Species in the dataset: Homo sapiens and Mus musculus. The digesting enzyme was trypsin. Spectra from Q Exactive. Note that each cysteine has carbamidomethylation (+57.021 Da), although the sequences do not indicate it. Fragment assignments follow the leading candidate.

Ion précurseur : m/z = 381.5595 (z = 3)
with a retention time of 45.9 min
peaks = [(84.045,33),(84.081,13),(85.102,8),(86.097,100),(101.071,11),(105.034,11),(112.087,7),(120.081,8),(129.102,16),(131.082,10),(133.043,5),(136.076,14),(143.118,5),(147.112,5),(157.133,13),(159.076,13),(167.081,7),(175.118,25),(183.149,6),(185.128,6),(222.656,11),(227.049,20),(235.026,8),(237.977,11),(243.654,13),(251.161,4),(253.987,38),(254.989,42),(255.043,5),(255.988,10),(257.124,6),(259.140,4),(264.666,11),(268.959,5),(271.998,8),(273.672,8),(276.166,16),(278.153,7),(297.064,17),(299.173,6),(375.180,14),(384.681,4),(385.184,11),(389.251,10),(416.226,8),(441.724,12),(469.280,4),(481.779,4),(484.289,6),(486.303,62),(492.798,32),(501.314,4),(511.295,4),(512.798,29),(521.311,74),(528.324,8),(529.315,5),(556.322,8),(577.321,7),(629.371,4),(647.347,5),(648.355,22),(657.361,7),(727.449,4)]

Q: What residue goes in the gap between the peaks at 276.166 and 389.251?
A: The spacing comes out at 113.085. That corresponds to leucine or isoleucine (L/I), residue mass 113.084.

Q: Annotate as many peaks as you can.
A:
  175.12 y1 +R
  276.17 y2 +T
  389.25 y3 +L
  486.30 y4 +P
  243.65 y4++
  727.45 y6 +LQ
  492.80 y8++ +TR
  521.31 y9++ +G
  159.08 b2 +TG
  416.23 b4 +TR
  529.32 b5 +L
  657.36 b6 +Q
  259.14 y2-NH3
  469.28 y4-NH3
  299.17 y5-NH3++
  484.29 y8-NH3++
  512.80 y9-NH3++
  511.30 b5-H2O
  131.08 a2
  501.31 a5
  629.37 a6
  84.05 immonium Q-NH3
  86.10 immonium L/I
  101.07 immonium Q
  112.09 immonium R-NH3

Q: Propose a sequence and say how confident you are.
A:
  TGTRLQPLTR - 0.99